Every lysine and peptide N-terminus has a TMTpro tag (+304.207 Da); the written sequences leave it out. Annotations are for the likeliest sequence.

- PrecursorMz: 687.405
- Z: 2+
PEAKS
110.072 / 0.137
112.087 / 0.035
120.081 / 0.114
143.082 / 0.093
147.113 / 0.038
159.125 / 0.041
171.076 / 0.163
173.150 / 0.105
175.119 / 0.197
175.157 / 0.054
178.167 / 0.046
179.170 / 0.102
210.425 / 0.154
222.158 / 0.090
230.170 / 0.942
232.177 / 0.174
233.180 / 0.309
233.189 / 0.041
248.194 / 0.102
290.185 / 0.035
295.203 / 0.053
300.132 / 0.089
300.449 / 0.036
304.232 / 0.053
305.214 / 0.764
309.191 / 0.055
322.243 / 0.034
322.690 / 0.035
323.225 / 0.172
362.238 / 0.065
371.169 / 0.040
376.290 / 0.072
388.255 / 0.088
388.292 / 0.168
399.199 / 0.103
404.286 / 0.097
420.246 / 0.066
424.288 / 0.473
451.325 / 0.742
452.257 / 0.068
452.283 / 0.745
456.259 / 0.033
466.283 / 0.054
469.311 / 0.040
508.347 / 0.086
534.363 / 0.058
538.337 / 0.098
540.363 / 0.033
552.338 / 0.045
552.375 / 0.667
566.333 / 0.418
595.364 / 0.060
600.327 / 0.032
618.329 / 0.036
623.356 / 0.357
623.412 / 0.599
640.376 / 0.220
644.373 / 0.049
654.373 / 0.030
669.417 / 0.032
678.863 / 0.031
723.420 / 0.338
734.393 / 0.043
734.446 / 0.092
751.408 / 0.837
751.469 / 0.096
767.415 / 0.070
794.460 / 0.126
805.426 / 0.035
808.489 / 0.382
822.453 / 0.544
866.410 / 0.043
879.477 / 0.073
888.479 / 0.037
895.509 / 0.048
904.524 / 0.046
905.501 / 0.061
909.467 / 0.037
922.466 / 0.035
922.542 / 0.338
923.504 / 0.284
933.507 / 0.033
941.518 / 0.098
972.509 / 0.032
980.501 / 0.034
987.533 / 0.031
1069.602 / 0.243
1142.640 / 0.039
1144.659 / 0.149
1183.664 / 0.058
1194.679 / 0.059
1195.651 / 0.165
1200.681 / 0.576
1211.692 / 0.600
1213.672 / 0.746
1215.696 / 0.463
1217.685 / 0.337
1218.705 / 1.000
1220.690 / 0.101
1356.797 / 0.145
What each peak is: y1 +K 451.325 | y2 +T 552.375 | y3 +A 623.412 | y4 +Q 751.469 | y5 +G 808.489 | y6 +N 922.542 | b1 +F 452.283 | b2 +N 566.333 | b3 +G 623.356 | b4 +Q 751.408 | b5 +A 822.453 | b6 +T 923.504 | y2-H2O 534.363 | y4-NH3 734.446 | y6-H2O 904.524 | y6-NH3 905.501 | b4-NH3 734.393 | b5-NH3 805.426 | a1 424.288 | a2 538.337 | a3 595.364 | a4 723.420 | a5 794.460 | a6 895.509 | NGQ internal 300.132 | NGQA internal 371.169 | F immonium 120.081
What it could be:
- FNGQATK, 0.99
PTMs: only the fixed ones; Matched intensity: 42%; Cleavages seen: 6 of 6; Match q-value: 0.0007; Protein match: Myopalladin (MYPN, Q86TC9); Residues: 632-638; Protein's organism: Homo sapiens; Neutral mass: 1372.795 Da; Stretches of unproven order: none

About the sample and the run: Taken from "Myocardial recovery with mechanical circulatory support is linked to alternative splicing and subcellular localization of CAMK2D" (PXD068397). The sample was taken from Homo sapiens. The proteins had been digested by trypsin. The measurements were made on Q Exactive HF-X. Note that fragments of known charge are reported as if singly charged.